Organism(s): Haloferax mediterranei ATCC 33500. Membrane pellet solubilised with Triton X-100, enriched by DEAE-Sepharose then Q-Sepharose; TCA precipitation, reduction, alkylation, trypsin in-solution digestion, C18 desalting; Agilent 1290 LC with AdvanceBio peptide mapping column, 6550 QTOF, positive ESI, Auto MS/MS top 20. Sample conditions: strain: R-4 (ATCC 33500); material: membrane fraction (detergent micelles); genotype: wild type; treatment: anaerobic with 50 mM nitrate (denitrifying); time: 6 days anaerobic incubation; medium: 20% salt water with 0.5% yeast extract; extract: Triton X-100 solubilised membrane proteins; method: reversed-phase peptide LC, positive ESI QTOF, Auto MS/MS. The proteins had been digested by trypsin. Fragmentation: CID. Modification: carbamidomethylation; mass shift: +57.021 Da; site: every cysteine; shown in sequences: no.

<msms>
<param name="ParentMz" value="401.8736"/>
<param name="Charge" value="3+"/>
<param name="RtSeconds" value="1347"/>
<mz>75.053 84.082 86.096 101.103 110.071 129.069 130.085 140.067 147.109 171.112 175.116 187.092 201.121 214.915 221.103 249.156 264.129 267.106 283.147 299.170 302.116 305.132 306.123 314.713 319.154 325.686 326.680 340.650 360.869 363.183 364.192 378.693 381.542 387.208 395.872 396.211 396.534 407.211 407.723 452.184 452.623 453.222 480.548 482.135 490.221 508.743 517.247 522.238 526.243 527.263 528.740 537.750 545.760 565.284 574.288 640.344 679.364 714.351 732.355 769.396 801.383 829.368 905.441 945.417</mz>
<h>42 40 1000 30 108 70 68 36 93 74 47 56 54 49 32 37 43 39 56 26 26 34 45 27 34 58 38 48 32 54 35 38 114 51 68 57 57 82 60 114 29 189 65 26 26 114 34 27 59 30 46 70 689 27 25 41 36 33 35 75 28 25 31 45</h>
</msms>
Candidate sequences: {"IGQHELYTDK": 0.95}
PTMs: none | Mass error: +4.8 ppm | From protein: Copper-containing nitrite reductase (aniA, I3R6L2) | Location: 204-213 | Specificity: one end was not made by the enzyme | Order taken from the database: H4-L6, T8-D9
Ions assigned: 86.096 is immonium L/I, 545.760 is y9(2+), 453.222 is y7(2+), 452.184 is internal-GQHE, 508.743 is y8-NH3(2+), 110.071 is immonium H, 147.109 is y1, 171.112 is b2, 395.872 is parent-H2O(3+), 130.085 is y1-NH3, 526.243 is y4, 363.183 is y3, 84.082 is immonium K-NH3, 267.106 is internal-HE, 517.247 is y8(2+), 905.441 is y7, 299.170 is b3